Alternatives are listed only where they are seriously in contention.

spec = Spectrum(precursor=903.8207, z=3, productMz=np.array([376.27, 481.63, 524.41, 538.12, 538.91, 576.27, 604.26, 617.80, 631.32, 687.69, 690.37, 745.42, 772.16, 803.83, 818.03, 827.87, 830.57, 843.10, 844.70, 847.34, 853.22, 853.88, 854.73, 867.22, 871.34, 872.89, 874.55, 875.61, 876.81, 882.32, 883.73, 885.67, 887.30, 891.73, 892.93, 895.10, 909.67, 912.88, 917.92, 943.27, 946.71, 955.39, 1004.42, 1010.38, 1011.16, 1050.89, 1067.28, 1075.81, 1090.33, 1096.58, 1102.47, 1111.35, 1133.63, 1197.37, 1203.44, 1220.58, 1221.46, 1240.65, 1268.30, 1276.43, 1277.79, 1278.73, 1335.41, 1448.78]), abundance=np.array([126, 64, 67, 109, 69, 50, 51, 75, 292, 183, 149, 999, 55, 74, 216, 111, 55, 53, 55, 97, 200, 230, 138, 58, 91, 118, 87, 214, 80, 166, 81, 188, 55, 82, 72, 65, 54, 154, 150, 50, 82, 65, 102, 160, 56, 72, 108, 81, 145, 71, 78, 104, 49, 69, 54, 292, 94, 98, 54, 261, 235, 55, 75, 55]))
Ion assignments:
376.27	y1+ +K(tmt)
576.27	y3+ +SI
690.37	y4+ +N
875.61	y6+ +GQ
1004.42	y7+ +E
1133.63	y8+ +E
1220.58	y9+ +S
1448.78	y11+ +LD
818.03	y12++ +W
874.55	y13++ +I
1197.37	y17++
481.63	b5++
1075.81	b6+ +I
631.32	b7++ +W
745.42	b9++ +LD
853.88	b11++ +SE
917.92	b12++ +E
946.71	b13++ +G
1010.38	b14++ +Q
1111.35	b16++ +NS
1221.46	y9+ M+1
Candidates, best first:
* (tmt)-SGAC(cam)K(tmt)IWLDSEEGQNSIK(tmt) [almost certain, 99%]
Theoretical neutral mass: 2708.4412 Da | Matched intensity: 47% | Residues whose order the peaks leave open: G2-K5, L8-D9

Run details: Taxon: Saccharomyces cerevisiae. Reduction (TCEP), alkylation (iodoacetamide), chloroform-methanol cleanup, trypsin digestion, Sep-Pak desalting, TMT 2-plex labelling, basic-pH C18 fractionation into super-fractions, nano-LC C18 on Orbitrap Fusion/Lumos with CID MS2 ion trap and SPS-HCD MS3 (multinotch). Conditions of this sample: run type: fraction series; method: TMT 2-plex, multinotch SPS-MS3, Orbitrap Fusion; fraction: super-fraction 7. MS2 resolution: low (0.5 m/z tolerance).